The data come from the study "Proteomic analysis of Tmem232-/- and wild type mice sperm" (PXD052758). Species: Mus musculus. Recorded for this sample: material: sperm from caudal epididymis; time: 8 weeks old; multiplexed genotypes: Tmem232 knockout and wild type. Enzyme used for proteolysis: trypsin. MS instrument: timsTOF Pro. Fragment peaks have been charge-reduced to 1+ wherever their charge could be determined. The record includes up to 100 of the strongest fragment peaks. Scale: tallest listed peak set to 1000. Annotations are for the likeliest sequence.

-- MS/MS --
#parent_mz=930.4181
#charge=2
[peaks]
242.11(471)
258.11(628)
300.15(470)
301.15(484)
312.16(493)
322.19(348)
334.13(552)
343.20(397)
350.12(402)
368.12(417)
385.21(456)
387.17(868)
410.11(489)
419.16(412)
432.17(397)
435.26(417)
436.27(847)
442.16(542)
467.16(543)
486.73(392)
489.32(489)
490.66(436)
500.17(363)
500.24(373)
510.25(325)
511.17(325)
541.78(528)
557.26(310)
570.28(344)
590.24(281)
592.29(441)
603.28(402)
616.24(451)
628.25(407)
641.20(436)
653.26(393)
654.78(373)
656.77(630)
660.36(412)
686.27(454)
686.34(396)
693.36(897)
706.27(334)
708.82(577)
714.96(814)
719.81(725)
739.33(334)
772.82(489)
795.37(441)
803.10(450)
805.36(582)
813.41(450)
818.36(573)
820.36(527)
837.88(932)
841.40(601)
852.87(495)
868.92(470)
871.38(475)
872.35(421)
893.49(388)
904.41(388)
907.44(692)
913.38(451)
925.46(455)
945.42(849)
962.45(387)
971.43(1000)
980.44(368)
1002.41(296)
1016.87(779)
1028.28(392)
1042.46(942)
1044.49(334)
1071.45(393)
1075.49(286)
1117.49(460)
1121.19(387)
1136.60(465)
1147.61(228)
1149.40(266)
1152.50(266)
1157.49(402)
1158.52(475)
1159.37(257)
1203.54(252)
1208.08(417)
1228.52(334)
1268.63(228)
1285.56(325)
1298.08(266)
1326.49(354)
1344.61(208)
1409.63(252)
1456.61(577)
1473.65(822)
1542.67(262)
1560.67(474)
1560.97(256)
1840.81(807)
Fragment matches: 322.19 (y2), 435.26 (y3), 693.36 (y5), 971.43 (y7), 1042.46 (y8), 1157.49 (y9), 1285.56 (y10), 1473.65 (y12), 1560.67 (y13), 300.15 (b3), 818.36 (b8), 1409.63 (y12-CH4SO), 1456.61 (y12-NH3), 1542.67 (y13-H2O), 557.26 (b6-H2O), 871.38 (b9-H2O), 872.35 (b9-NH3), 1002.41 (b10-H2O)
Best hit: GEISSTQDAMM(+15.99)EEIFR [more likely than not] / GEISSTQDAM(+15.99)MEEIFR [less likely]
The fragments leave the site open.
From protein: Bleomycin hydrolase (Blmh, Q8R016) | Position in protein: 203-218 | Species: Mus musculus